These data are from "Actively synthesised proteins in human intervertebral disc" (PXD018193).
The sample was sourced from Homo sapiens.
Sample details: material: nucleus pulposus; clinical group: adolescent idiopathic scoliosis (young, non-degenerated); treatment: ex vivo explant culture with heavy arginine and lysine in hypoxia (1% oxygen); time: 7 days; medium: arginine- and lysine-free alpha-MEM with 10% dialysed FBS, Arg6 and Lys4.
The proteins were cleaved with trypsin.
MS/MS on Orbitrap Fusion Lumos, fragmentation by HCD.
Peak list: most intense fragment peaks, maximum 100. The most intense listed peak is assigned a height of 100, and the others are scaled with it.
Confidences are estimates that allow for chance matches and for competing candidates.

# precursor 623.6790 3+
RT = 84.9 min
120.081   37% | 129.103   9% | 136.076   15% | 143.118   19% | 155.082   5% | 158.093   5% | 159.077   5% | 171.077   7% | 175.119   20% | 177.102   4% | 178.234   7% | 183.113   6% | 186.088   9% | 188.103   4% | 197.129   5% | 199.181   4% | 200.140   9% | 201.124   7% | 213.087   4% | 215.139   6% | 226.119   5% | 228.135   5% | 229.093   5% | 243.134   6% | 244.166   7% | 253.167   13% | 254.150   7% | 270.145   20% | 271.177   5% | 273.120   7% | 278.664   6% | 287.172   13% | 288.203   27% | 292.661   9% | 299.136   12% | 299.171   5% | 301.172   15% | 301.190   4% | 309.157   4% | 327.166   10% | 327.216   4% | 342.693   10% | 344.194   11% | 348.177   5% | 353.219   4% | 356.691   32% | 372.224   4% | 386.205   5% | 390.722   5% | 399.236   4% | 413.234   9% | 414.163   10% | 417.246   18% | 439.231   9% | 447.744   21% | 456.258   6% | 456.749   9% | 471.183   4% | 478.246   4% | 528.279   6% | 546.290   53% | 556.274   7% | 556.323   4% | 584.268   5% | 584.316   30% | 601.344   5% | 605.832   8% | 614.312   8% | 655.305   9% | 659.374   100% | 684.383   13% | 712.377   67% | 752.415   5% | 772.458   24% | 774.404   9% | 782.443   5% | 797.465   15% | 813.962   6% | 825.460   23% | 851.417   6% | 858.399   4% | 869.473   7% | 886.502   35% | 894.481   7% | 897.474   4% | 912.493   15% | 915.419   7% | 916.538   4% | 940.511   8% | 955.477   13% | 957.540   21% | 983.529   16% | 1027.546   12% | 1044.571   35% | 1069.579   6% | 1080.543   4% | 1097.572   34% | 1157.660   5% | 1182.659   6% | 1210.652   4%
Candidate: (cam)-IREQQLSANIIEELR
Match confidence: moderate
Competing matches: IRE(cam)QQLSANIIEELR (very weak)
Ion assignments (best match): a1 143.12, y1-NH3 158.09, internal-SA 159.08, y1 175.12, internal-LS-H2O 183.11, internal-AN 186.09, internal-NI-CO 200.14, internal-LS 201.12, internal-IE-CO 215.14, internal-NI 228.14, internal-IE 243.13, y2-NH3 271.18, internal-SAN 273.12, y2 288.20, b4++ 292.66, internal-ANI 299.17, b2 327.22, b5-NH3++ 348.18, b5++ 356.69, internal-LSAN 386.21, y3-H2O 399.24, b6++ 413.23, y3 417.25, b3-NH3 439.23, b7-H2O++ 447.74, b3 456.26, b7++ 456.75, y4-H2O 528.28, y4 546.29, a4 556.32, b4 584.32, b10++ 605.83, y5 659.37, a5 684.38, b5 712.38, y6 772.46, a6 797.47, b6 825.46, y7-NH3 869.47, y7 886.50, b7-H2O 894.48, b7 912.49, y8-NH3 940.51, y8 957.54, b8 983.53, y9-NH3 1027.55, y9 1044.57, a9 1069.58, b9-NH3 1080.54, b9 1097.57, y10 1157.66, a10 1182.66, b10 1210.65